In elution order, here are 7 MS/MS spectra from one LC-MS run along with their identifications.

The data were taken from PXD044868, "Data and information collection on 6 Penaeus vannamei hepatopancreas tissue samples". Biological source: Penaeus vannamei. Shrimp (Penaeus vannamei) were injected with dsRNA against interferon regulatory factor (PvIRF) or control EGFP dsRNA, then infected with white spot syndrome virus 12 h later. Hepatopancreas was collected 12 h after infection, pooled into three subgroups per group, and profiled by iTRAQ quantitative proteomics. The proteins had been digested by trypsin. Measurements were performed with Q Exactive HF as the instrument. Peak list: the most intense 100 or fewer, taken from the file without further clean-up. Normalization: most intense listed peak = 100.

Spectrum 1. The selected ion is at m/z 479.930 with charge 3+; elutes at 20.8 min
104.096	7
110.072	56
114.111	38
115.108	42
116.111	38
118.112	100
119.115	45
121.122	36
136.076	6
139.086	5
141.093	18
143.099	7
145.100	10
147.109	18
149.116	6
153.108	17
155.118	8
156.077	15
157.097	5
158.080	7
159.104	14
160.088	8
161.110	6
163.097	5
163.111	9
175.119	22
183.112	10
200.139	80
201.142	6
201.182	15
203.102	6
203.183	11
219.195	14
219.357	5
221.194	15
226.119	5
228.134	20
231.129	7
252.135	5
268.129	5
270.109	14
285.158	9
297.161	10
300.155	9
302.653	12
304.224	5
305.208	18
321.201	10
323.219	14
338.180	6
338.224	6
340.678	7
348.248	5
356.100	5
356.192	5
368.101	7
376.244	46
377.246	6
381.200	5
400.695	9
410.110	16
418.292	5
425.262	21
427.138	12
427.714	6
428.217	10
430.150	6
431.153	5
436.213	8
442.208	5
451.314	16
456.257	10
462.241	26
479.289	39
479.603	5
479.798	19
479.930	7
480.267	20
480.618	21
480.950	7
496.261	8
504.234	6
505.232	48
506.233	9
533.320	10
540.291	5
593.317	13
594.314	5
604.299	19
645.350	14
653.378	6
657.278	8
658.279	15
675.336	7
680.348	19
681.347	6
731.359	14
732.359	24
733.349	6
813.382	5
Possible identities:
  [+304.2054]-APGDLSHRPPS: 0.90
Peak identities:
118.11	tag reporter
110.07	immonium H
119.12	tag reporter
115.11	tag reporter
114.11	tag reporter
116.11	tag reporter
121.12	tag reporter
680.35	y6
645.35	b4
593.32	y5
456.26	y4
297.16	y5^2
300.16	y3
479.93	prec^3
340.68	y6^2
203.10	y2
681.35	y6+i

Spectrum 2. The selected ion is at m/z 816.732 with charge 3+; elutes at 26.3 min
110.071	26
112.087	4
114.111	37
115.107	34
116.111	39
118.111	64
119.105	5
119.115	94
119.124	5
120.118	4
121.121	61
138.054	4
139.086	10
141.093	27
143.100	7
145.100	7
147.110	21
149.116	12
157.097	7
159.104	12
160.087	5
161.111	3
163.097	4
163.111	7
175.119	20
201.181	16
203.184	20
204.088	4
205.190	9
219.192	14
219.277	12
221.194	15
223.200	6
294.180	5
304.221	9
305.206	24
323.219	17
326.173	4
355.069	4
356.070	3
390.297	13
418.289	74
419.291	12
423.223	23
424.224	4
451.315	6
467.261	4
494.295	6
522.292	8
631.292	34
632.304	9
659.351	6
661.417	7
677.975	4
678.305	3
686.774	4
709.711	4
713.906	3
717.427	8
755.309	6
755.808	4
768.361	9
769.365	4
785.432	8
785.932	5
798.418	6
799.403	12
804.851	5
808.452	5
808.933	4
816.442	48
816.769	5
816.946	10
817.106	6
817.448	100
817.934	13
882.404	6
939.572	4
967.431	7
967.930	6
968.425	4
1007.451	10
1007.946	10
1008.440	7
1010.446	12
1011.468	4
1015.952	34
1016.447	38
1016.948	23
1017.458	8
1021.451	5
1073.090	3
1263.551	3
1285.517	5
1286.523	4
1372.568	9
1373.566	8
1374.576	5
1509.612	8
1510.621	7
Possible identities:
  [+304.2054]-LPPVEVHSC[+57.0215]DQNHPC[+57.0215]QAR: 0.99
Peak identities:
119.12	tag reporter
418.29	b1
118.11	tag reporter
121.12	tag reporter
116.11	tag reporter
1016.45	y17^2+i
114.11	tag reporter
1015.95	y17^2
115.11	tag reporter
631.29	y5
110.07	immonium H
423.22	int PPVE
1016.95	y17^2+2i
175.12	y1
390.30	a1
419.29	b1+i
1010.45	y8
1007.45	y17-NH3^2
1007.95	y17-NH3^2+i
768.36	y6
1372.57	y11
522.29	int PPVEV
1373.57	y11+i
1017.46	y17^2+3i
1509.61	y12
967.43	y16^2
1510.62	y12+i
1008.44	y17-NH3^2+2i
967.93	y16^2+i
755.31	y12^2
659.35	int PPVEVH
882.40	y7
804.85	y13^2
1285.52	y10
119.11	tag reporter
1374.58	y11+2i
294.18	int PPV
968.43	y16^2+2i
1286.52	y10+i
755.81	y12^2+i
326.17	int PVE
120.12	tag reporter
686.77	y11^2
424.22	int PPVE+i
112.09	immonium R-NH3
939.57	b6
769.37	y6+i

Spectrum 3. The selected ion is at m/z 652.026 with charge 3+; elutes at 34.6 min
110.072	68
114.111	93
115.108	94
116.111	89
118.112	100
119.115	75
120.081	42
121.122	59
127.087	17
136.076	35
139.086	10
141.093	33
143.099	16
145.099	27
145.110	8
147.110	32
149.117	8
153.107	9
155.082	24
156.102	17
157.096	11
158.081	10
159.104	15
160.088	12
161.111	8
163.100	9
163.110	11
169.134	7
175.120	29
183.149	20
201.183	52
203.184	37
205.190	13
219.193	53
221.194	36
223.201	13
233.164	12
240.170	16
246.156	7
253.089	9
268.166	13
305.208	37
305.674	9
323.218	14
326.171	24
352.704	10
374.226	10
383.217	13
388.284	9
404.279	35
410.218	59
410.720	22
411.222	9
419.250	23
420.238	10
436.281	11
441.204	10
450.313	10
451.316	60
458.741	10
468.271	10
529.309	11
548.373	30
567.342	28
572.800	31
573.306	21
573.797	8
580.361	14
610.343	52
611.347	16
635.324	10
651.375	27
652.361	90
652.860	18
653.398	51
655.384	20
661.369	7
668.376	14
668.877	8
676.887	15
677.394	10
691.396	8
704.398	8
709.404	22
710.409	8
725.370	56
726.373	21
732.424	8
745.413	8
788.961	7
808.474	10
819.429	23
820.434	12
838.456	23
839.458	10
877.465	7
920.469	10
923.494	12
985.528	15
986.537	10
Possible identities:
  [+304.2054]-VYHDPLDVEEK[+304.2054] selected as M+2: 0.99
Peak identities:
118.11	tag reporter
115.11	tag reporter
114.11	tag reporter
116.11	tag reporter
119.12	tag reporter
110.07	immonium H
451.32	y1
121.12	tag reporter
410.22	b4^2
404.28	b1
136.08	immonium Y
572.80	b7^2
567.34	b2
326.17	int DPL
819.43	b4
410.72	b4^2+i
709.40	y3
573.31	b7^2+i
580.36	y2
820.43	b4+i
923.49	y5
352.70	b3^2
458.74	b5^2
808.47	y4
411.22	b4^2+2i
710.41	y3+i
691.40	y3-H2O
704.40	b3

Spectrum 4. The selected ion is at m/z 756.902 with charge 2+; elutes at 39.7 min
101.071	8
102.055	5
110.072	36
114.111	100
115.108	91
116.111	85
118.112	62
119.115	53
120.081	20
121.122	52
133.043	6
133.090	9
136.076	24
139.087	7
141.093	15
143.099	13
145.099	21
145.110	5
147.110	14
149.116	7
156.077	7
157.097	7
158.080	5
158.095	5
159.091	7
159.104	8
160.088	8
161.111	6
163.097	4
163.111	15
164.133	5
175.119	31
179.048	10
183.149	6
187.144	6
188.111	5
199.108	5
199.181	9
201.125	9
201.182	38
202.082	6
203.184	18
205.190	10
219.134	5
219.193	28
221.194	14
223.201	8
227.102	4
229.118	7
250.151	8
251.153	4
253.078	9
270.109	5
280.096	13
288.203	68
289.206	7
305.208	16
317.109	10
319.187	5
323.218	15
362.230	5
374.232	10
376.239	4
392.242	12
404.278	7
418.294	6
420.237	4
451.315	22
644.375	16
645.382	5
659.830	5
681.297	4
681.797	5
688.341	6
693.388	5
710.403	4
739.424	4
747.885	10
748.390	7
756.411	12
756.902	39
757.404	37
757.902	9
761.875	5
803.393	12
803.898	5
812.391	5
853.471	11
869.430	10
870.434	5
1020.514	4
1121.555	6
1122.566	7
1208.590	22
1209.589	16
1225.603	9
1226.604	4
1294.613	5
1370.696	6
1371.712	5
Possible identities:
  [+304.2054]-STFNDLQDLR: 0.99
Peak identities:
114.11	tag reporter
115.11	tag reporter
116.11	tag reporter
288.20	y2
118.11	tag reporter
119.12	tag reporter
121.12	tag reporter
756.90	prec^2
757.40	prec^2+i
175.12	y1
1208.59	b8-NH3
1209.59	b8-NH3+i
644.38	y5
392.24	b1
869.43	b5
747.89	prec-H2O^2
757.90	prec^2+2i
1225.60	b8
101.07	immonium Q
289.21	y2+i
1122.57	y9+i
748.39	prec-H2O^2+i
1121.56	y9
158.10	y1-NH3
870.43	b5+i
645.38	y5+i
1226.60	b8+i
1020.51	y8

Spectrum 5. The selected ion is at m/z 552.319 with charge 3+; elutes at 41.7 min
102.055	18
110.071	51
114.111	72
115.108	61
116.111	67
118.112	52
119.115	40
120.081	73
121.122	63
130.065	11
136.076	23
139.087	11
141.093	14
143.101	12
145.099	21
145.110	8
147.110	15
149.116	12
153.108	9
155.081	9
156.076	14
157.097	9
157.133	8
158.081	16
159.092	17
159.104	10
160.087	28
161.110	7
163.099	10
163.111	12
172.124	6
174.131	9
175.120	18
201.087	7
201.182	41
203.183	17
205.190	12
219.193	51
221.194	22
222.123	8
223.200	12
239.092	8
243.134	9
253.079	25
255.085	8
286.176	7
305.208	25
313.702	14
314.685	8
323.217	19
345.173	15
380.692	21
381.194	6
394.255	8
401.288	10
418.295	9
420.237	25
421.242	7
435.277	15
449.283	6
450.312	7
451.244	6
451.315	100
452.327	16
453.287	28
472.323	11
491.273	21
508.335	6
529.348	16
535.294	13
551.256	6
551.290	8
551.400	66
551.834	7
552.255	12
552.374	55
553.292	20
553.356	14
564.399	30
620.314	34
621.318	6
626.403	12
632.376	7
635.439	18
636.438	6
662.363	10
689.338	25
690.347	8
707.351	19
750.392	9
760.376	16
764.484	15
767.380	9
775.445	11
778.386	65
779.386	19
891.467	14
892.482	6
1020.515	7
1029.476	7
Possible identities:
  [+304.2054]-N[+0.9840]AESAIEALK[+304.2054]: 0.99
Peak identities:
451.32	y1
114.11	tag reporter
116.11	tag reporter
778.39	b5
121.12	tag reporter
115.11	tag reporter
118.11	tag reporter
119.12	tag reporter
620.31	b3
564.40	y2
305.21	intact tag
689.34	b4-H2O
420.24	b1
491.27	b2
779.39	b5+i
707.35	b4
635.44	y3
102.06	immonium E
760.38	b5-H2O
764.48	y4
891.47	b6
750.39	a5
690.35	b4-H2O+i
1020.52	b7
421.24	b1+i
621.32	b3+i
636.44	y3+i

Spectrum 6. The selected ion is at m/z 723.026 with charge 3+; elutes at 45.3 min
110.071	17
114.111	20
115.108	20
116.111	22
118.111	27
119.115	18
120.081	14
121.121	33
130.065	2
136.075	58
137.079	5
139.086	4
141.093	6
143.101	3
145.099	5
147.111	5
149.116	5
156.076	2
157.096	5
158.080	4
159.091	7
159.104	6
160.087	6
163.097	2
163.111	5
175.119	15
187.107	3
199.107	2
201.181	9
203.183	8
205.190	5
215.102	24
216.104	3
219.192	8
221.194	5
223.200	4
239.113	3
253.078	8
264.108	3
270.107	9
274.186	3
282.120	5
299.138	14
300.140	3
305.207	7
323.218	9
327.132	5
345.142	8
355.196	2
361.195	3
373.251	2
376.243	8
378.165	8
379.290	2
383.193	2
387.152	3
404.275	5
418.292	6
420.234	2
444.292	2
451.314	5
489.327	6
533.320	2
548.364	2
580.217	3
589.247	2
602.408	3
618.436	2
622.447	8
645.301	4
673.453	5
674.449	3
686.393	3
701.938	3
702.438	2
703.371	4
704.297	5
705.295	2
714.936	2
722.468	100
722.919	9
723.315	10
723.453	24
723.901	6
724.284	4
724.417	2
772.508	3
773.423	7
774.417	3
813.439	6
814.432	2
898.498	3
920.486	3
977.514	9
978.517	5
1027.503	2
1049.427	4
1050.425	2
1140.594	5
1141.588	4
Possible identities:
  LC[+57.0215]GSQVPGDLYGFSNQAVVR: 0.95
Peak identities:
136.08	immonium Y
121.12	tag reporter
118.11	tag reporter
116.11	tag reporter
115.11	tag reporter
114.11	tag reporter
119.12	tag reporter
175.12	y1
977.51	y9
270.11	int PGD
773.42	y7
978.52	y9+i
1140.59	y10
137.08	immonium Y+i
1141.59	y10+i
645.30	b6
686.39	y6
274.19	y2
920.49	y8
383.19	int PGDL
373.25	y3
444.29	y4

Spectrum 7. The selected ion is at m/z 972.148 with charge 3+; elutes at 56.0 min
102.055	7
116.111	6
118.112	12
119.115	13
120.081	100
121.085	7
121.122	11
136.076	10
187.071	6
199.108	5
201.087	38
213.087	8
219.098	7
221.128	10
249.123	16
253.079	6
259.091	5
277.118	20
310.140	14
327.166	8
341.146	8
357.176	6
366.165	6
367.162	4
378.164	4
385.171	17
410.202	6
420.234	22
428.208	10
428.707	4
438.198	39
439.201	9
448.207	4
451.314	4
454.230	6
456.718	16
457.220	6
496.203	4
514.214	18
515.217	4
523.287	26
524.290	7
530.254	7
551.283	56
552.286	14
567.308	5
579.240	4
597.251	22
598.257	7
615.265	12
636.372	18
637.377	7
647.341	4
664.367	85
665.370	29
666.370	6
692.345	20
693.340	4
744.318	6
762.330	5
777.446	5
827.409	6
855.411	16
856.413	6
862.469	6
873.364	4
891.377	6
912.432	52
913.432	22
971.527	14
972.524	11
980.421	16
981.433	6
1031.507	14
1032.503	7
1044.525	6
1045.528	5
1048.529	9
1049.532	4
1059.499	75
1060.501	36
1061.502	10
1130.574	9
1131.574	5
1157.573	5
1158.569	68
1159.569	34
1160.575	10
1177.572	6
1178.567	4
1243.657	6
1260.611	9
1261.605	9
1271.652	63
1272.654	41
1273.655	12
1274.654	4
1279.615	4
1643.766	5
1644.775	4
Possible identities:
  [+304.2054]-DTGNYGFVLPPDQIIPTGEETFEA: 0.99
Peak identities:
664.37	int PPDQII
1059.50	b7
1158.57	b8
1271.65	b9
551.28	int PPDQI
912.43	b6
1272.65	b9+i
438.20	int PPDQ
201.09	y2-H2O
1060.50	b7+i
1159.57	b8+i
665.37	int PPDQII+i
420.23	b1
913.43	b6+i
692.35	b4
514.21	int PTGEE
385.17	int PTGE
980.42	y9
855.41	b5
552.29	int PPDQI+i
1031.51	a7
310.14	int PPD
119.12	tag reporter
1273.66	b9+2i
118.11	tag reporter
121.12	tag reporter
1061.50	b7+2i
136.08	immonium Y
1160.58	b8+2i
1130.57	a8
439.20	int PPDQ+i
341.15	int PDQ
1032.50	a7+i
102.06	immonium E
219.10	y2
981.43	y9+i
1243.66	a9
856.41	b5+i
666.37	int PPDQII+2i
357.18	int DQI
116.11	tag reporter
454.23	int PDQI
366.17	y3
1643.77	y15
567.31	int PDQII
1131.57	a8+i
515.22	int PTGEE+i
378.16	int ETF
1644.78	y15+i
1274.65	b9+3i